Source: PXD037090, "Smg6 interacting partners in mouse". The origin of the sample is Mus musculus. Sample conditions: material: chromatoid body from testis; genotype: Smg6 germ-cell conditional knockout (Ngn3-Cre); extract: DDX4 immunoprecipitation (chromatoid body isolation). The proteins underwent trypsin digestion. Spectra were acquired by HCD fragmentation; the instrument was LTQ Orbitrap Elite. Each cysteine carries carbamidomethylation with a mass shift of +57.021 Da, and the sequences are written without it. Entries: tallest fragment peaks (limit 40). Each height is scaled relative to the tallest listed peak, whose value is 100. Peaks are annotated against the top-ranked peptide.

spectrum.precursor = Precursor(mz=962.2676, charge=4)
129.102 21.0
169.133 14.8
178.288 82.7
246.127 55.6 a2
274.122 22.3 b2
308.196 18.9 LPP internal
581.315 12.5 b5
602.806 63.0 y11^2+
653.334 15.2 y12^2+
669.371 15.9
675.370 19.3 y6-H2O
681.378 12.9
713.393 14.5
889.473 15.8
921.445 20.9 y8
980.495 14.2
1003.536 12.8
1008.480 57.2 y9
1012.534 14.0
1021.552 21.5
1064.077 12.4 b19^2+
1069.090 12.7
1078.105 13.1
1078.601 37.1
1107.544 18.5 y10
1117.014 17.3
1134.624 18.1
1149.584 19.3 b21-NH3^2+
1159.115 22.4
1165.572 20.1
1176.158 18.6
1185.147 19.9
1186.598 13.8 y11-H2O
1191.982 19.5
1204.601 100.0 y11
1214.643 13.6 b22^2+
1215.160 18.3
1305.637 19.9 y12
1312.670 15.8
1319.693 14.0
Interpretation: CLPPLPPLNKPSTVLHTFNSTILTPVSNNNSGFLR (prob. 90%)
Share of listed intensity explained: 50% | Cleavages seen: 9 of 34 | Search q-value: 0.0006 | Organism: Mus musculus | Residues whose order the peaks leave open: C1-L2, P3-L5, P6-N19, S20-I22, N28-R35